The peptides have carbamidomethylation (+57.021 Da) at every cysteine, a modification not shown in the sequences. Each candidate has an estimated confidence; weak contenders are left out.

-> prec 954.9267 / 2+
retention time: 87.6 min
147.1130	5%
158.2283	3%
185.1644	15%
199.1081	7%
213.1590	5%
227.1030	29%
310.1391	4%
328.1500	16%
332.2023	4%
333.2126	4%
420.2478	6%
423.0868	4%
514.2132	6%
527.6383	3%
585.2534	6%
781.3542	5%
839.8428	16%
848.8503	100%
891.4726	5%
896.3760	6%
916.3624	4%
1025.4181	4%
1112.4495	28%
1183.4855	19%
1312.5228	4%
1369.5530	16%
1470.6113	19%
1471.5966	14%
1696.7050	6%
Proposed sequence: VIPETGEASEDSNCSSVK - 99%
Modifications: only the fixed ones; Formula: C76H125N21O34S; Precursor mass error: -1.6 ppm; Intensity explained: 94%; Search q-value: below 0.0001; Measured neutral mass: 1907.839 Da; Residues whose order the peaks leave open: V1-I2, P3-E4, S12-C14, S16-V17
Fragment ions: 147.1130 (y1), 185.1644 (a2), 199.1081 (internal PE-CO), 213.1590 (b2), 227.1030 (internal PE), 310.1391 (internal PET-H2O), 328.1500 (internal PET), 333.2126 (y3), 420.2478 (y4), 514.2132 (internal PETGE), 585.2534 (internal PETGEA), 781.3542 (y7), 839.8428 (y16-H2O 2+), 848.8503 (y16 2+), 896.3760 (y8), 1025.4181 (y9), 1112.4495 (y10), 1183.4855 (y11), 1312.5228 (y12), 1369.5530 (y13), 1470.6113 (y14), 1471.5966 (b14-H2O), 1696.7050 (y16)

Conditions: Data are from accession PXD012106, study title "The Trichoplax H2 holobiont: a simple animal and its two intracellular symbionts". Biological source: Trichoplax sp. H2. Experimental condition: material: whole animals. The protease used was trypsin. Setup: Q Exactive, HCD.